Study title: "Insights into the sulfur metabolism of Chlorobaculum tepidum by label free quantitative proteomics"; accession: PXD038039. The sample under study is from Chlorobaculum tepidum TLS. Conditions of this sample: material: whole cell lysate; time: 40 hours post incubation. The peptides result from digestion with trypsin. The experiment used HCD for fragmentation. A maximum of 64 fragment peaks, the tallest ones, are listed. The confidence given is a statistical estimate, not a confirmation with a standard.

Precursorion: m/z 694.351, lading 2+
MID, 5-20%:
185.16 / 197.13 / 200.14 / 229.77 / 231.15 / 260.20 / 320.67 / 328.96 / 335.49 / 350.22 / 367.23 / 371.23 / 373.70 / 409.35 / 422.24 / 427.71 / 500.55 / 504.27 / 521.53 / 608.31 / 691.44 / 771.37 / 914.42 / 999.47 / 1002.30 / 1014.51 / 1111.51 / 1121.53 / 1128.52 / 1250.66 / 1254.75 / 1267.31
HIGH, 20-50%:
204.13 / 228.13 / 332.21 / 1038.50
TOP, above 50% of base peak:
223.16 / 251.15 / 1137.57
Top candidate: HLVEEYLDELK
How sure: high, 90%
Modified residues: none
Theoretical neutral mass: 1386.7031 Da
Backbone bonds with an ion: 8 of 10
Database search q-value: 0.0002
Taxon: Chlorobaculum tepidum
Observed mass: 1386.687 Da
Stretches of unproven order: L10-K11
Peak identities: 223.16 (a2); 251.15 (b2); 260.20 (y2); 332.21 (b3-H2O); 350.22 (b3); 371.23 (y3-H2O); 504.27 (y4); 608.31 (b5); 771.37 (b6); 999.47 (b8); 1038.50 (y8); 1128.52 (b9); 1137.57 (y9); 1250.66 (y10)